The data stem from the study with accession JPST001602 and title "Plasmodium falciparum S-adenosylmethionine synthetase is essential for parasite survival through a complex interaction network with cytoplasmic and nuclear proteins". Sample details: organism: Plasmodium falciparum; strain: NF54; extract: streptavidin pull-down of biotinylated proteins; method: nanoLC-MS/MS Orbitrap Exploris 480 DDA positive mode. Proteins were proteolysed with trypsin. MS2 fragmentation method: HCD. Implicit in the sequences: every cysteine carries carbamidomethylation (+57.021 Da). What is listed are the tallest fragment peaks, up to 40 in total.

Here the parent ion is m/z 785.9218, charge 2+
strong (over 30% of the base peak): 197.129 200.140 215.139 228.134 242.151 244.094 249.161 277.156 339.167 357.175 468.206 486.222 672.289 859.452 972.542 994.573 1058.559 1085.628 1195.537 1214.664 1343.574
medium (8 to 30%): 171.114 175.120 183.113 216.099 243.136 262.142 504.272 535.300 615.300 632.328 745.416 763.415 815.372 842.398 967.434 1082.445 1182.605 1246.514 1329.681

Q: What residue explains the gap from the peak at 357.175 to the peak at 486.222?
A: The gap is 129.047, which matches glutamate (E), residue mass 129.043.

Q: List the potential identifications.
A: EINELLNIQLEDK
Chance of being right: 0.99
Also possible: none close

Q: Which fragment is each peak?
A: 200.140 [int(IN-CO)]; 215.139 [a2]; 216.099 [int(NE-CO)]; 228.134 [int(IN)]; 242.151 [int(IQ)]; 243.136 [b2]; 244.094 [int(NE)]; 262.142 [y2]; 339.167 [b3-H2O]; 357.175 [b3]; 468.206 [b4-H2O]; 486.222 [b4]; 504.272 [y4]; 615.300 [y5-NH3]; 632.328 [y5]; 745.416 [y6]; 859.452 [y7]; 972.542 [y8]; 1085.628 [y9]; 1214.664 [y10]

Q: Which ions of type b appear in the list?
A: b2, b3 and b4.

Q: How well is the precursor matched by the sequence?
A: theoretical_mz=785.9198; error=+2.6 ppm.

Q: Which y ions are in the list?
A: y2, y4, y5, y6, y7, y8, y9 and y10.